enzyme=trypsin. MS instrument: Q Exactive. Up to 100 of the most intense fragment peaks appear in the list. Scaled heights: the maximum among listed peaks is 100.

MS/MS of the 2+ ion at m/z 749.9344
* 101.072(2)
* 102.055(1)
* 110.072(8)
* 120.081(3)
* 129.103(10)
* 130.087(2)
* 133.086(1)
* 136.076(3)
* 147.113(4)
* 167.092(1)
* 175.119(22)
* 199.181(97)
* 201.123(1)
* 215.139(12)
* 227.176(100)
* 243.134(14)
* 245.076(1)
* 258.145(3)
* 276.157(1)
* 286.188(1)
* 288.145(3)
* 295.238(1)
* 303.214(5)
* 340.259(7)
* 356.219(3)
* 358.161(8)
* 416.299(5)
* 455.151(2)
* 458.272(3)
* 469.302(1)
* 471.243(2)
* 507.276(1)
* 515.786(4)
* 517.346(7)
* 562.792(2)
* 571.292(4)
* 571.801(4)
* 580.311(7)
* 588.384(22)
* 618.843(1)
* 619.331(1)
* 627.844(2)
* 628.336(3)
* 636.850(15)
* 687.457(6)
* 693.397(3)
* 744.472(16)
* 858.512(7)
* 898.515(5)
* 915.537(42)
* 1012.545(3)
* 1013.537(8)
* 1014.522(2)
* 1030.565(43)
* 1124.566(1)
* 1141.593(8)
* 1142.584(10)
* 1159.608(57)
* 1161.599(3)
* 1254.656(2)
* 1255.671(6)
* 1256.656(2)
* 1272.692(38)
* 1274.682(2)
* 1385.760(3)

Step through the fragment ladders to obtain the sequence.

Precursor neutral mass is 1497.854 Da (m/z 749.9344, charge state 2+).

y series (read from the C-terminus; start 19.018, water plus a proton):
y1 175.119: +156.101 = R
y2 303.214: +128.095 = K
y3 416.299: +113.085 = L/I
y4 517.346: +101.047 = T
y5 588.384: +71.038 = A
y6 687.457: +99.073 = V
y7 744.472: +57.015 = G
y8 858.512: +114.040 = N
y9 915.537: +57.025 = G
y10 1030.565: +115.028 = D
y11 1159.608: +129.043 = E
y12 1272.692: +113.084 = L/I
Step from the final y ion to the whole peptide (MH+): 226.17 = tentatively L/I + L/I

b ladder from the N-terminus, baseline proton = 1.007:
b2 227.176: +226.169 = tentatively L/I + L/I
b3 340.259: +113.083 = L/I
b4 469.302: +129.043 = E

What the steps support is (226.169 Da)LEDGNGVATLKR; they leave the rest open. Any L could be I.

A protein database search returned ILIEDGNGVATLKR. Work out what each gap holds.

226.169 Da is IL, whose residues add up to 226.168.
Whole peptide: calculated 1497.851 Da, measured 1497.854.

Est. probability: 0.99
Interpreted peaks:
* 102.055 = imm. E
* 175.119 = y1
* 199.181 = a2
* 215.139 = int(TL)
* 227.176 = b2
* 243.134 = int(IE)
* 245.076 = int(ED)
* 286.188 = y2-NH3
* 303.214 = y2
* 340.259 = b3
* 356.219 = int(LIE)
* 358.161 = int(IED)
* 416.299 = y3
* 458.272 = y9++
* 469.302 = b4
* 471.243 = int(LIED)
* 507.276 = y10-NH3++
* 515.786 = y10++
* 517.346 = y4
* 580.311 = y11++
* 588.384 = y5
* 627.844 = y12-H2O++
* 628.336 = y12-NH3++
* 636.850 = y12++
* 687.457 = y6
* 693.397 = y13++
* 744.472 = y7
* 858.512 = y8
* 898.515 = y9-NH3
* 915.537 = y9
* 1012.545 = y10-H2O
* 1013.537 = y10-NH3
* 1030.565 = y10
* 1141.593 = y11-H2O
* 1142.584 = y11-NH3
* 1159.608 = y11
* 1255.671 = y12-NH3
* 1272.692 = y12